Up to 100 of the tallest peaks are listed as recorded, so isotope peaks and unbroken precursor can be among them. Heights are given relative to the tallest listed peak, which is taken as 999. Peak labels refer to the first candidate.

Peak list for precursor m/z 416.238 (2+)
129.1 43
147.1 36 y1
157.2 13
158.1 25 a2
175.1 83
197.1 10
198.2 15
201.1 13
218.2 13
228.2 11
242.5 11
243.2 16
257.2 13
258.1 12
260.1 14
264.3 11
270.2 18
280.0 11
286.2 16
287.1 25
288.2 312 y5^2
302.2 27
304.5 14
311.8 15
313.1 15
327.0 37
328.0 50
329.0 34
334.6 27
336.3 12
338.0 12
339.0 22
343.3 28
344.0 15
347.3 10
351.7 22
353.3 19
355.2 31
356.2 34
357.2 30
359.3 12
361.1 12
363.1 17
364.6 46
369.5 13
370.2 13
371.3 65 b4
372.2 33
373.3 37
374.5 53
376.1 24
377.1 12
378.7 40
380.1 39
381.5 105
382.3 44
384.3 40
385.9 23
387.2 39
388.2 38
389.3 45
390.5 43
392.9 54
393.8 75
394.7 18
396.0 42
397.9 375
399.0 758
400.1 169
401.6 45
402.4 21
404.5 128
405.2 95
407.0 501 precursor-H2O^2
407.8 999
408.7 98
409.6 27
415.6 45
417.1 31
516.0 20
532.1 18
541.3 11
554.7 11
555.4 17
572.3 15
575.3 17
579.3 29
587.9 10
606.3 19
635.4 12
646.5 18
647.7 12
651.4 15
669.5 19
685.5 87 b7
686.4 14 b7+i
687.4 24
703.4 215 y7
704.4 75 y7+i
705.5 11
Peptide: KGANNSIK (strong)
Modifications: none; Matched intensity: 22%; Protein's organism: Clostridioides difficile; Measured neutral mass: 830.461 Da

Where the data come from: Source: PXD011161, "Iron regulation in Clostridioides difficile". Source species: Clostridioides difficile 050-P50-2011. Experimental condition: material: cells (cytoplasmic proteome); genotype: wild type; treatment: high iron; dose: 15 µM iron; time: exponential growth phase; medium: Clostridium difficile minimal medium (CDMM). Protease for the digest: trypsin. MS/MS on LTQ Orbitrap Elite, fragmentation by CID. Fragments were measured at unit resolution, so match them within 0.5 m/z.